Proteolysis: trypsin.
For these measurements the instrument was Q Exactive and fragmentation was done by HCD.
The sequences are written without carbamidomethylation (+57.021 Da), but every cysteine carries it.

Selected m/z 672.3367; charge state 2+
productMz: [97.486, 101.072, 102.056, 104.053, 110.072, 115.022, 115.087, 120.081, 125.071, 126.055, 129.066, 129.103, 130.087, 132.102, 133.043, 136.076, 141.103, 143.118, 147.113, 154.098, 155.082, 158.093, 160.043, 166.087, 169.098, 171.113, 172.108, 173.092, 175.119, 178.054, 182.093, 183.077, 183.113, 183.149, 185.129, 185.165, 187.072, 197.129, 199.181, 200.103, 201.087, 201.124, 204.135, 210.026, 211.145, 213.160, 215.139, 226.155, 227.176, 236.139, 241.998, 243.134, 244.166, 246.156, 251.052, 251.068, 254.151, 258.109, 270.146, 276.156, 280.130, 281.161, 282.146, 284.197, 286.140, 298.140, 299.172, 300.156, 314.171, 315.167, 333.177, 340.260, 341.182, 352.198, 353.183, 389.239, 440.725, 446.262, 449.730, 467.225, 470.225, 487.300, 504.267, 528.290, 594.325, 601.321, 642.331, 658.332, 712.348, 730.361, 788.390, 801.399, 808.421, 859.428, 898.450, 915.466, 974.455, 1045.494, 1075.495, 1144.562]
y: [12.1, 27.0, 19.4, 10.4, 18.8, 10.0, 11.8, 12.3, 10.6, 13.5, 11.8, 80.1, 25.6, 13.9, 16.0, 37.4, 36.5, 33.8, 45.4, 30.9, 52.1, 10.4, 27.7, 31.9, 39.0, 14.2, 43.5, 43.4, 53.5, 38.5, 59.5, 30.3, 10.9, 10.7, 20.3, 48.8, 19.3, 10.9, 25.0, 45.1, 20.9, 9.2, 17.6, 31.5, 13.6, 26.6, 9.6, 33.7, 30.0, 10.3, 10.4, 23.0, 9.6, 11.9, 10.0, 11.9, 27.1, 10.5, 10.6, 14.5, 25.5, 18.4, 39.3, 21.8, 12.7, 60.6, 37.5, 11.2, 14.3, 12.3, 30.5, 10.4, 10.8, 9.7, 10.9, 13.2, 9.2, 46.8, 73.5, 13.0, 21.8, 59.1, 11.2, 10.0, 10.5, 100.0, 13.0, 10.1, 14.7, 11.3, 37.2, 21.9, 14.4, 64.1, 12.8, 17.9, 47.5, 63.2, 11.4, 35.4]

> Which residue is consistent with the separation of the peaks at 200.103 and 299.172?
The two peaks differ by 99.069; this matches valine (V), residue mass 99.068.

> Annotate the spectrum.
101.072 → a1
158.093 → y1-NH3
172.108 → a2
175.119 → y1
182.093 → b2-H2O
183.077 → b2-NH3
200.103 → b2
246.156 → y2
258.109 → internal ADA
281.161 → b3-H2O
282.146 → b3-NH3
286.140 → internal VAD
299.172 → b3
300.156 → internal ADL
352.198 → b4-H2O
353.183 → b4-NH3
467.225 → b5-H2O
487.300 → y4
788.390 → y7
859.428 → y8
974.455 → y9
1045.494 → y10
1144.562 → y11

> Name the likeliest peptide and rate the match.
QAVADADADLQAR [99%]